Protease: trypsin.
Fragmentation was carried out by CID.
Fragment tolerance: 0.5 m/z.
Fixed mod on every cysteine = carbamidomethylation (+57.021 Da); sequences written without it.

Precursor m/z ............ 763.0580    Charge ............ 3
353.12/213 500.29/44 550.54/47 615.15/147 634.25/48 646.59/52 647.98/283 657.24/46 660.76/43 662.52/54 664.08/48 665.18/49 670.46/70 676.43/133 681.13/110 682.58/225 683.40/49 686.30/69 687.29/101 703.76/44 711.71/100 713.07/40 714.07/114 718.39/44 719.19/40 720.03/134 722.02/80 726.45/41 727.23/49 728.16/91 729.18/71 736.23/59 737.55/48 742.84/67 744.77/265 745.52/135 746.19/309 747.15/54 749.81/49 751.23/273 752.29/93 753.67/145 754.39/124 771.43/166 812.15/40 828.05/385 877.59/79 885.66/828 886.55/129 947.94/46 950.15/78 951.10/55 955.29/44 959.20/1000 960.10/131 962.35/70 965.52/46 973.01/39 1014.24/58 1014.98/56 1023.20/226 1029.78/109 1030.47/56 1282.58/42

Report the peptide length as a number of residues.
Residue count: 19.

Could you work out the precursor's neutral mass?
In daltons, 2286.152, from (m/z − 1.00728) × 3.

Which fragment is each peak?
ion	m/z
y(6)	686.30
y(9)++ +HYL	550.54
y(12)++ +NNV	714.07
y(13)++ +D	771.43
y(14)++ +L	828.05
y(15)++ +D	885.66
y(16)++ +F	959.20
y(17)++ +Q	1023.20
y(17)+++	682.58
b(6)	746.19
b(12)++	744.77
y(11)-H2O++	647.98
b(3)-H2O	353.12
b(4)-H2O	500.29
b(5)-H2O	615.15
b(6) M+1	747.15

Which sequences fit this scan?
* ELQFDLDNNVHYLDITPLK (confident, 99%)